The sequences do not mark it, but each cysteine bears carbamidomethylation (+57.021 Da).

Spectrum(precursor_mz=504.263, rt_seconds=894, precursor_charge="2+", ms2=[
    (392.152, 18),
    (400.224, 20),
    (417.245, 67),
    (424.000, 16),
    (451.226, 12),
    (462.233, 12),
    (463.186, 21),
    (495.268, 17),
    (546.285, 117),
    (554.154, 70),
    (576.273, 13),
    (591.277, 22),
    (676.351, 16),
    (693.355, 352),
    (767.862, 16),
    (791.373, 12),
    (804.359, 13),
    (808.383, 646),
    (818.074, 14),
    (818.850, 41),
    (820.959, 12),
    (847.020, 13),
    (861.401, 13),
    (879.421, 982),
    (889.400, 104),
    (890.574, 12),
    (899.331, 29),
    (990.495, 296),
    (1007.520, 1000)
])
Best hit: KADFELER, probability 70%; alternatively KADFEIER, probability 25%
Precursor neutral mass: 1006.511 Da
Peak annotations, assuming the first:
y3	417.245
b4	462.233
internal ADFE	463.186
y4	546.285
b5	591.277
y5	693.355
y6	808.383
y7	879.421
prec	1007.520

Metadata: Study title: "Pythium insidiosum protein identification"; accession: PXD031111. Organism of origin: Pythium sp. PV So7. The study profiles the secreted/extracellular proteome (secretome) of the human and animal pathogenic oomycete Pythium insidiosum, strain Pi-S, a clinical isolate. Cell-free culture filtrates from cultures grown at ambient (25 °C) and body (37 °C) temperature were analysed in duplicate to find temperature-responsive secreted proteins. Recorded for this sample: strain: Pi-S; material: cell-free culture filtrate; medium: Sabouraud dextrose broth; time: 7 days; treatment: 37 °C (body temperature). Enzymatic digestion was performed using trypsin. Acquired on Bruker Daltonics micrOTOF series.